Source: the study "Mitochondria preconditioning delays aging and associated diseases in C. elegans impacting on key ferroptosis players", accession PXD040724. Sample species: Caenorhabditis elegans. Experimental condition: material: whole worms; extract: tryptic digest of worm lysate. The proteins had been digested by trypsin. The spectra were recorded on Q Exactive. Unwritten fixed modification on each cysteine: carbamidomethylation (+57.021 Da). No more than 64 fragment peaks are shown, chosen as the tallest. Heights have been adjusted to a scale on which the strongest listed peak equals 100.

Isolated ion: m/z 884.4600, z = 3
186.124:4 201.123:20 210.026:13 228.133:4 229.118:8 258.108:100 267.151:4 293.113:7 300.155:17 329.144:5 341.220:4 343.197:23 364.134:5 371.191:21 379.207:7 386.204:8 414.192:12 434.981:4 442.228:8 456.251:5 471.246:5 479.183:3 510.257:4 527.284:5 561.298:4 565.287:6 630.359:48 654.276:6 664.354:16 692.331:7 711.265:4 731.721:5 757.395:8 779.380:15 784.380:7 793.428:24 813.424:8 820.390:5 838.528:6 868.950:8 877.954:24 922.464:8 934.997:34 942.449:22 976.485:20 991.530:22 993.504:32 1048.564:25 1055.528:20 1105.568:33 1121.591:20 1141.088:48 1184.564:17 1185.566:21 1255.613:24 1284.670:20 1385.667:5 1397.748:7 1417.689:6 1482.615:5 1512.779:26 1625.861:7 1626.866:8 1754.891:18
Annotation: y5+ (630.359) | y6+ (793.428) | y7+ (922.464) | y8+ (993.504) | y9+ (1121.591) | y9++ (561.298) | y10+ (1284.670) | y11+ (1397.748) | y12+ (1512.779) | y13+ (1625.861) | y13++ (813.424) | y14+ (1754.891) | y14++ (877.954) | y18++ (1105.568) | y19++ (1141.088) | b3+ (258.108) | b4+ (371.191) | b5+ (442.228) | b8+ (784.380) | y8-NH3+ (976.485) | y14-H2O++ (868.950) | b7-NH3+ (654.276) | a4+ (343.197) | internal DL-CO (201.123) | internal NL (228.133) | internal DL (229.118) | internal EY (293.113) | internal ADL (300.155) | internal NLI (341.220) | internal IEID (471.246) | y13+ isotope (1626.866)
Sequence: AADLADNLIEIDLYKAEYPSWIK - 99%
Theoretical neutral mass: 2650.3530 Da
Share of listed intensity explained: 63%
Bond coverage: 14 of 22
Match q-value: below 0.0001
From protein: Histidine phosphatase family protein (acp-6, Q9GUF2)
Protein's organism: Caenorhabditis elegans
Observed mass: 2650.358 Da
Order taken from the database: A1-D3, D6-L8, P19-K23